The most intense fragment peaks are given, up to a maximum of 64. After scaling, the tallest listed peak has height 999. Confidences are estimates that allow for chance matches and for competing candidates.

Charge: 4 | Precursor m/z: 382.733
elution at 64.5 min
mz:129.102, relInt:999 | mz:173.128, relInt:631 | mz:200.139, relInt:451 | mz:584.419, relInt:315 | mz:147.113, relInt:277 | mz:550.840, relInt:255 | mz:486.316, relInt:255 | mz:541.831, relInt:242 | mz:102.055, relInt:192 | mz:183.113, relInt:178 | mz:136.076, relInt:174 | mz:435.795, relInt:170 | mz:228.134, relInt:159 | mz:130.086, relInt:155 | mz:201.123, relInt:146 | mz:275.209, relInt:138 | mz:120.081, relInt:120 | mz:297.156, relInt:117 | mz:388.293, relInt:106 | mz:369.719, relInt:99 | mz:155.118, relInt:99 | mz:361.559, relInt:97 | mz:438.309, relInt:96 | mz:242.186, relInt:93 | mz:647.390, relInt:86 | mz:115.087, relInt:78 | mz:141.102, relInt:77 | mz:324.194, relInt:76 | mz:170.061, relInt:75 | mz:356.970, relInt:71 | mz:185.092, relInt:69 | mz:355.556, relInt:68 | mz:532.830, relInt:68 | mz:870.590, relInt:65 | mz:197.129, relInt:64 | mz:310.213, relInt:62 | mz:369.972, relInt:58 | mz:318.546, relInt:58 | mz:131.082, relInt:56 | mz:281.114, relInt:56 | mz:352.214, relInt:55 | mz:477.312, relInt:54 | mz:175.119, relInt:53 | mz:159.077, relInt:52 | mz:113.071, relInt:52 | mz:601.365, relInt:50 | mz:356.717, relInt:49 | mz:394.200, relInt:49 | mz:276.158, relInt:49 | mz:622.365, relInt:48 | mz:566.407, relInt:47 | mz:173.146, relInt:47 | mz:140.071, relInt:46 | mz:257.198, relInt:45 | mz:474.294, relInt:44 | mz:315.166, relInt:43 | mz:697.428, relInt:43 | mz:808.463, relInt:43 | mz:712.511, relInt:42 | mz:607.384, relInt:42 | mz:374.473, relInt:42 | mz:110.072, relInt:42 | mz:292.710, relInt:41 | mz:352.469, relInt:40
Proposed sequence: NLSLQ[+0.9840]TGTKPVLKK
Posterior probability: 0.99
Matched intensity: 53%
Backbone bonds with an ion: 10 of 13
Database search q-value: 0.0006
Protein match: Cytochrome b-c1 complex subunit 1, mitochondrial (COR1, P07256)
Protein positions: 227-240
Observed mass: 1526.903 Da
Fragment assignments: y1-H2O = 129.102; y1-NH3 = 130.086; y1 = 147.113; a2 = 200.139; b2 = 228.134; y2-H2O = 257.198; y2 = 275.209; y5²⁺ = 292.710; b3-H2O = 297.156; internal-PVL = 310.213; b3 = 315.166; y3 = 388.293; y8²⁺ = 435.795; internal-KPVL = 438.309; y9-H2O²⁺ = 477.312; y9²⁺ = 486.316; y10-H2O²⁺ = 541.831; y10²⁺ = 550.840; y5 = 584.419; y11²⁺ = 607.384; y6 = 712.511; y8 = 870.590

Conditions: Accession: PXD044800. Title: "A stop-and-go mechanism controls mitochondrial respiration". The sample under study is from Saccharomyces cerevisiae. Recorded for this sample: material: mitochondria. The peptides result from digestion with trypsin. The measurements were made on Orbitrap Exploris 480.